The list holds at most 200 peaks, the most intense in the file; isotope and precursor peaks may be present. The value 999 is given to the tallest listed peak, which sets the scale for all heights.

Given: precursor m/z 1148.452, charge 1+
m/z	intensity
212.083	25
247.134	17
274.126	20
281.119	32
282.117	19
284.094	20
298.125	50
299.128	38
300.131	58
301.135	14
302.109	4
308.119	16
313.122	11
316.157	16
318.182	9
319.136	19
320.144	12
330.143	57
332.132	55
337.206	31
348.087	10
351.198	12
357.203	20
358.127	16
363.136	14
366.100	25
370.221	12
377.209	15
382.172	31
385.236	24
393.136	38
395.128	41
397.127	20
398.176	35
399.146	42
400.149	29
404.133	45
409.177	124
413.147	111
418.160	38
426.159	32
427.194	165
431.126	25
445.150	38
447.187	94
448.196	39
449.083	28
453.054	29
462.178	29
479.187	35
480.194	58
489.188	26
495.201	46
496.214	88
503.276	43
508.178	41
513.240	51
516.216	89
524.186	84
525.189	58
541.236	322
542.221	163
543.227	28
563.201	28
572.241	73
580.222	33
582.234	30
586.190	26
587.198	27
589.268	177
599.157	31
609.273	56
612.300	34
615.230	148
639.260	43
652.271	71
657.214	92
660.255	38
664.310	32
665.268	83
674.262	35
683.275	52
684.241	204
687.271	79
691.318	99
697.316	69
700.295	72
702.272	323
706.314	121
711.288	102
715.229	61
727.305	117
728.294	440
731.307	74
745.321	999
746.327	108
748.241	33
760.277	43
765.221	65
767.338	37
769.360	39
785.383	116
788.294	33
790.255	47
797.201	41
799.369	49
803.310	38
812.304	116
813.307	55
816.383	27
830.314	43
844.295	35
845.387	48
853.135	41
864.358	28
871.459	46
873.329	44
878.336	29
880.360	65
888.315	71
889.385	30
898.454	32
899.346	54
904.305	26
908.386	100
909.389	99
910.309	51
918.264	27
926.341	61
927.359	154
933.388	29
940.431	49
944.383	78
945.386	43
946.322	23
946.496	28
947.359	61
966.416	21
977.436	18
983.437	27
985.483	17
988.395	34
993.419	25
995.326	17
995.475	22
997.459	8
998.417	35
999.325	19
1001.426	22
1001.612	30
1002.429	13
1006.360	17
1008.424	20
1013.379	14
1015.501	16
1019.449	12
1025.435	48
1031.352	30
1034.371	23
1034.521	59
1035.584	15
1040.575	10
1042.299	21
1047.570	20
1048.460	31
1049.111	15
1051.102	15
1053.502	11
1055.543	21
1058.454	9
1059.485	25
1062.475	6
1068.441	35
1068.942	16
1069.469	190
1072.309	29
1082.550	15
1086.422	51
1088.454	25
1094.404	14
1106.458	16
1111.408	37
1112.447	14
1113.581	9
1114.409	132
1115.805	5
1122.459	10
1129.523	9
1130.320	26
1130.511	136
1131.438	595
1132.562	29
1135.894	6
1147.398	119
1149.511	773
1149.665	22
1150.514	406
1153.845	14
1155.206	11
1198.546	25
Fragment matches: 319.136 is y2; 447.187 is y3; 745.321 is y6; 908.386 is y7; 404.133 is b3; 615.230 is b5; 702.272 is b6; 830.314 is b7; 944.383 is b8; 516.216 is y4-H2O; 727.305 is y6-H2O; 728.294 is y6-NH3; 1019.449 is y8-H2O; 684.241 is b6-H2O; 812.304 is b7-H2O; 926.341 is b8-H2O; 927.359 is b8-NH3; 674.262 is a6; 1131.438 is precursor-NH3; 281.119 is int PNS-H2O; 299.128 is int PNS; 427.194 is int PNSQ; 541.236 is int PNSQN; 448.196 is y3 isotope; 746.327 is y6 isotope; 813.307 is b7-H2O isotope; 909.389 is y7 isotope; 945.386 is b8 isotope
Sequence: (-17.03)-QEYPNSQNW (99%)
Mods: cyclisation to pyroglutamate on the N-terminus
Molecular formula: C51H65N13O18
Matched intensity: 37%
Bond coverage: 6 of 8
Protein: Microtubule-associated protein 4 (MAP4, P27816)
Precursor neutral mass: 1147.445 Da
Stretches of unproven order: Q1-E2, P4-N5

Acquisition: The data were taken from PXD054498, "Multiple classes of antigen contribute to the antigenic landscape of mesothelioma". The sample was sourced from Homo sapiens. Take into account that no protease digestion was applied to these peptides. Instrument = Bruker Daltonics timsTOF series.